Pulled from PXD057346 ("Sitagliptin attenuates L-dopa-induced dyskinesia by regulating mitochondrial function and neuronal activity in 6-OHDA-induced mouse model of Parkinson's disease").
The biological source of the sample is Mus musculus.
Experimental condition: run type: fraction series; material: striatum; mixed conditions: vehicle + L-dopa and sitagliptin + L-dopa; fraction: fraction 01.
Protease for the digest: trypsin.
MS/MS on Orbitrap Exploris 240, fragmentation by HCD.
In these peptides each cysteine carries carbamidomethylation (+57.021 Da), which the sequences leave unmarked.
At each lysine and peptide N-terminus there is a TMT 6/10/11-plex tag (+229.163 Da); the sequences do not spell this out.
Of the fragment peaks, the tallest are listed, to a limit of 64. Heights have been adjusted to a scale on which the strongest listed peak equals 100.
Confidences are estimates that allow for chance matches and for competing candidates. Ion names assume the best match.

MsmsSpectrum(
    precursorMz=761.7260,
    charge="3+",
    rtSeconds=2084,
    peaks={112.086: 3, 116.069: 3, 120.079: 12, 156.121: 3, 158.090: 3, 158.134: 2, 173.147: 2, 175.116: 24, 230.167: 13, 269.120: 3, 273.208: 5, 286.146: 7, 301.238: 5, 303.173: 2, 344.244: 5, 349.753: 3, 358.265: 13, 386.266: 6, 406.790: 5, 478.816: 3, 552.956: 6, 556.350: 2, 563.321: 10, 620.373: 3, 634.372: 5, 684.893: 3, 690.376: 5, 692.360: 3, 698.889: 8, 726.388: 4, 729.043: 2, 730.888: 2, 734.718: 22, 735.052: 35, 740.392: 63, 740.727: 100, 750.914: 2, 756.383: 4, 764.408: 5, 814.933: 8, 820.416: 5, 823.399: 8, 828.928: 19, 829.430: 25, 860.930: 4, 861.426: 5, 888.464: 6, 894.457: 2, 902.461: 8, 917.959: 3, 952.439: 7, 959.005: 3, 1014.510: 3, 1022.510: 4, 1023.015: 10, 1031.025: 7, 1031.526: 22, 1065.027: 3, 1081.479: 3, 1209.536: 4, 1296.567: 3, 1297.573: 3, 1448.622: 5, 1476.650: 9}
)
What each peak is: y1 = 175.116; y2 = 303.173; y4 = 563.321; y5 = 692.360; y6 = 823.399; y7 = 952.439; y8 = 1081.479; y9 = 1209.536; y10 = 1296.567; b1 = 386.266; b8++ = 730.888; b10++ = 860.930; y1-NH3 = 158.090; y2-NH3 = 286.146; y12-CH4SO = 1476.650; parent-CH4SO+++ = 740.392; imm R-NH3 = 112.086; imm F = 120.079; cleaved tag = 230.167; parent-CH4SO+++ 13C = 740.727; b10++ 13C = 861.426; y10 13C = 1297.573
Leading candidate: RKPM[Oxidation]SQEEMEFIQR
Certainty: very high, 99%
Other contenders: none found
Modifications: oxidation on M4
Chemical formula: C92[13C]8H165N25[15N]2O29S2
Calculated mass: 2282.1917 Da
Precursor mass error: -15.5 ppm
Backbone bonds with an ion: 10 of 13
Order not shown by the fragments: K2-M4, F11-I12